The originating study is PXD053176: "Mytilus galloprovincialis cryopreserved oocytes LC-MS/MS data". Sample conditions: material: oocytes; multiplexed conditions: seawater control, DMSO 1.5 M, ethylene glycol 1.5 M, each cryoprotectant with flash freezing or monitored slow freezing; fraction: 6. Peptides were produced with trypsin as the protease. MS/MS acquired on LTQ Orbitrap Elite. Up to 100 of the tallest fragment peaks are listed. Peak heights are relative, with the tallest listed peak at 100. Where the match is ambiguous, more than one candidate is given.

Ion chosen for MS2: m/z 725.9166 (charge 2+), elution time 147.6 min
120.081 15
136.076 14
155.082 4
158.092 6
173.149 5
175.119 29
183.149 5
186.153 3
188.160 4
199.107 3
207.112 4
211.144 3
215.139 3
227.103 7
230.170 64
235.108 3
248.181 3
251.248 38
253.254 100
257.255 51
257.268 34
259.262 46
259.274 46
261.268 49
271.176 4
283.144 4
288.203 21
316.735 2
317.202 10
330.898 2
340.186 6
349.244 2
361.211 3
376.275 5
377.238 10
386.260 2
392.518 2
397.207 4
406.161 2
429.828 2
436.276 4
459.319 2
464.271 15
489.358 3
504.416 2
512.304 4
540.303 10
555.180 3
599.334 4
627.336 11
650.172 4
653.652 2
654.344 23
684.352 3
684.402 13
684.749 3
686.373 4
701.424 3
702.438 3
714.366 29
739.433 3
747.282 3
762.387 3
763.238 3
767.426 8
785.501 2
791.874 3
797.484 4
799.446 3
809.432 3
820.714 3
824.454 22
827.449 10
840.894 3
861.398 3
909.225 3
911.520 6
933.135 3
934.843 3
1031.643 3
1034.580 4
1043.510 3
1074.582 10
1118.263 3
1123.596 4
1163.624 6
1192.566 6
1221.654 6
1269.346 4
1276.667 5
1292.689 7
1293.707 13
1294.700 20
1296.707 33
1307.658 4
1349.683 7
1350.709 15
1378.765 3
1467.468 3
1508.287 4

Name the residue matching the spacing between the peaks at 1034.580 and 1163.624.
The peaks are 129.044 apart, matching glutamate (E) with residue mass 129.043.

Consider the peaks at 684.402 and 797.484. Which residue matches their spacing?
Between the peaks lies a gap of 113.082, matching leucine or isoleucine (L/I), for which the residue mass is 113.084.

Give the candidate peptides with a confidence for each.
1. [TMT6plex]-FYNIGPIEIR (0.99)

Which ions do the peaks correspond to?
175.119 [y1], 288.203 [y2], 684.402 [y6], 797.484 [y7], 911.520 [y8], 1074.582 [y9], 377.238 [b1], 540.303 [b2], 654.344 [b3], 767.426 [b4], 824.454 [b5], 1034.580 [b7], 1163.624 [b8], 158.092 [y1-17], 271.176 [y2-17], 349.244 [a1], 512.304 [a2], 739.433 [a4], 340.186 [int PIE], 397.207 [int GPIE], 120.081 [imm(F)], 136.076 [imm(Y)], 230.170 [intact tag]

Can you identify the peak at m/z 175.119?
The peak at m/z 175.119 is assigned to y1, which represents the last residue (R), charge 1+.